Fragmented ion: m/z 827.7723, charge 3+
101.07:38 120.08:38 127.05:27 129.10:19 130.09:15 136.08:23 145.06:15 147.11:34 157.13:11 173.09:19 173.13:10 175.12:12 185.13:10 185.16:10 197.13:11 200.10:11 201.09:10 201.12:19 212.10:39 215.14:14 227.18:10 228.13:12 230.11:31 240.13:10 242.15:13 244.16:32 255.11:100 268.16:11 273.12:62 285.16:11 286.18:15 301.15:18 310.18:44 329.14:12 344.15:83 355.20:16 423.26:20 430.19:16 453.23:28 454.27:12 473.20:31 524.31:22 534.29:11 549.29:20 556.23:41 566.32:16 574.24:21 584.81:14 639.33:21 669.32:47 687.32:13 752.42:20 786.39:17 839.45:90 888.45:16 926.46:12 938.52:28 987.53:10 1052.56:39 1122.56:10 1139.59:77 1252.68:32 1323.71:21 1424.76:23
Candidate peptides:
  (carb)-TQAETIVSALTALSNVSLDTIYK - near certain, 99%
Modified residues: carbamylation on the N-terminus; Chemical formula: C108H181N27O39; Precursor mass error: -2.4 ppm; Share of listed intensity explained: 75%; Organism: Homo sapiens; Neutral mass: 2480.295 Da; Order not fixed by the main ion series: I6-V7, S8-L10
Assignments: 101.07 imm Q, 129.10 y1-18, 130.09 y1-17, 136.08 imm Y, 145.06 b1, 147.11 y1, 157.13 internal AL-28, 173.09 internal TA, 173.13 internal LS-28, 185.13 internal AL, 197.13 internal TI-18, 200.10 internal QA, 201.09 internal AE, 201.12 internal LS, 215.14 internal TI, 255.11 b2-18, 268.16 internal ALT-18, 273.12 b2, 286.18 internal ALT, 301.15 internal SNV, 310.18 y2, 329.14 internal QAE, 344.15 b3, 423.26 y3, 430.19 internal QAET, 473.20 b4, 524.31 y4, 556.23 b5-18, 574.24 b5, 639.33 y5, 669.32 b6-18, 752.42 y6, 786.39 b7, 839.45 y7, 926.46 b9-18, 938.52 y8, 1052.56 y9, 1122.56 y10-17, 1139.59 y10, 1252.68 y11, 1323.71 y12, 1424.76 y13

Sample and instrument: Sample origin: Homo sapiens. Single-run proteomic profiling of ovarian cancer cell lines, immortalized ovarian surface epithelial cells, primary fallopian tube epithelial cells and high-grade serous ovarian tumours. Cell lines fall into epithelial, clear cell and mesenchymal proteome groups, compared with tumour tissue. The protease used was trypsin. Fragmentation by HCD.